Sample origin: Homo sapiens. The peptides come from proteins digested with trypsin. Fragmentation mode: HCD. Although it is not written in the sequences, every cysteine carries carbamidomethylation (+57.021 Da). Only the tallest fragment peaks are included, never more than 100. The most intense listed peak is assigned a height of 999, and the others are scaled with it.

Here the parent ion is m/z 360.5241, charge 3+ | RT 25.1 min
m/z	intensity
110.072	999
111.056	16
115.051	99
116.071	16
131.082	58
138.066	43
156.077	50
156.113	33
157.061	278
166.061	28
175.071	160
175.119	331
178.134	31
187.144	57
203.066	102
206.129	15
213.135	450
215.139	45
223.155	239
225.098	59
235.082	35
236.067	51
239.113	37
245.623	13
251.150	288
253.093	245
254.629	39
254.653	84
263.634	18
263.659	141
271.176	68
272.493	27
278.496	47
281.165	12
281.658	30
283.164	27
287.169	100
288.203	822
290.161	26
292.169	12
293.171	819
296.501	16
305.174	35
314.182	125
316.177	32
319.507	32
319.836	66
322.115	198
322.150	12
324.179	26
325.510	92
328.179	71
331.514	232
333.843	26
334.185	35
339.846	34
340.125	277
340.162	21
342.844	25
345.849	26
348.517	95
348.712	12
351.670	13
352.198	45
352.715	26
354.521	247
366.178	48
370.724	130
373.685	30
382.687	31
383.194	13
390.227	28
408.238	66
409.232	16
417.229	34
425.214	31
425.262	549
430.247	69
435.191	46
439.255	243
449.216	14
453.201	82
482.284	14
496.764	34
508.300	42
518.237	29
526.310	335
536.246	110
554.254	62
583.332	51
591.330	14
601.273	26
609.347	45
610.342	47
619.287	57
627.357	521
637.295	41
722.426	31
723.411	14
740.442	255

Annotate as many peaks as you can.
- 175.119: y1
- 288.203: y2
- 425.262: y3
- 213.135: y3²⁺
- 526.310: y4
- 263.659: y4²⁺
- 627.357: y5
- 314.182: y5²⁺
- 740.442: y6
- 370.724: y6²⁺
- 439.255: y7²⁺
- 293.171: y7³⁺
- 496.764: y8²⁺
- 331.514: y8³⁺
- 203.066: b2
- 340.125: b3
- 554.254: b5
- 271.176: y2-NH3
- 408.238: y3-NH3
- 508.300: y4-H2O
- 254.653: y4-H2O²⁺
- 609.347: y5-H2O
- 305.174: y5-H2O²⁺
- 722.426: y6-H2O
- 723.411: y6-NH3
- 430.247: y7-H2O²⁺
- 322.115: b3-H2O
- 536.246: b5-H2O
- 637.295: b6-H2O
- 175.071: a2
- 354.521: precursor-H2O³⁺
- 187.144: internal LT-CO
- 215.139: internal LT
- 223.155: internal HL-CO
- 225.098: internal DH-CO
- 239.113: internal TH
- 251.150: internal HL
- 253.093: internal DH
- 322.150: internal TTH-H2O
- 334.185: internal HLT-H2O
- 340.162: internal TTH
- 352.198: internal HLT
- 366.178: internal DHL
- 110.072: imm. H

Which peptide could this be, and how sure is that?
SDHLTTHIR
Certainty: 0.99